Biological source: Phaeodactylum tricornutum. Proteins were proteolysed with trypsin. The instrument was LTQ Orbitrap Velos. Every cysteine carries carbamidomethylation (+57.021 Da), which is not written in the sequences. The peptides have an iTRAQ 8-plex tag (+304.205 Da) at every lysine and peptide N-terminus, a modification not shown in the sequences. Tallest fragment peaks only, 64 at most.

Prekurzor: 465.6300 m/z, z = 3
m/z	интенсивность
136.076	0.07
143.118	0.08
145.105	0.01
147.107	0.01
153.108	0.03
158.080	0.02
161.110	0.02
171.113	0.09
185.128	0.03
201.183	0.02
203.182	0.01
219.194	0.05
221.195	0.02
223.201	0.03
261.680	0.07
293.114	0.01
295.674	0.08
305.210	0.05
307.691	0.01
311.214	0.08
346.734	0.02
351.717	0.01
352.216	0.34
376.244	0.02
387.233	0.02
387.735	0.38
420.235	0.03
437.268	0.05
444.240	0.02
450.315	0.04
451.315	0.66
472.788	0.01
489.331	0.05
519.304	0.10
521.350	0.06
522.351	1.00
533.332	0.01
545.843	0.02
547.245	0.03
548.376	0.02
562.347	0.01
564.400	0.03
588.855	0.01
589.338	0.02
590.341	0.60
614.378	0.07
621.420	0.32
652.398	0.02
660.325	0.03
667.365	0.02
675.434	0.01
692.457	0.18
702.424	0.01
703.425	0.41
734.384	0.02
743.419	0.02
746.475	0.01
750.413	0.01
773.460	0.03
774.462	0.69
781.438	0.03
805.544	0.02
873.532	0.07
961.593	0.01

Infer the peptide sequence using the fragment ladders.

The precursor appears at m/z 465.6300 with charge 3+; its neutral mass is 1393.868 Da.

y ladder, starting at 19.018 for water plus a proton, read from the C-terminus:
y1 451.315: +432.297 = K(+304.21)
y2 522.351: +71.036 = A
y3 621.420: +99.069 = V
y4 692.457: +71.037 = A
y5 805.544: +113.087 = L/I
MH+ exceeds the last y ion by 589.33, corresponding to a mass that would fit E + R, after taking off the terminal +304.21

b series from the N-terminal end, starting value H+ (1.007):
b1 420.235: +419.228 = D with the terminal +304.21
b2 519.304: +99.069 = V
b3 590.341: +71.037 = A
b4 703.425: +113.084 = L/I
b5 774.462: +71.037 = A
b6 873.532: +99.070 = V
From the last b ion up to MH+ less water: 503.33 = a mass that would fit A + K(+304.21)

It matches DVALAVAK, which is 1393.875 Da by calculation. The mass differences alone cannot distinguish L from I.

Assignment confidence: 0.99
Marked peaks:
y1+ +K: 451.315
y2+ +A: 522.351
y2++: 261.680
y3+ +V: 621.420
y3++: 311.214
y4+ +A: 692.457
y4++: 346.734
y5+ +L: 805.544
b1+ +D: 420.235
b2+ +V: 519.304
b3+ +A: 590.341
b4+ +L: 703.425
b5+ +A: 774.462
b6+ +V: 873.532
y4-NH3+: 675.434
a3+: 562.347
VA-CO internal: 143.118
VA internal: 171.113
AL internal: 185.128
intact tag: 305.210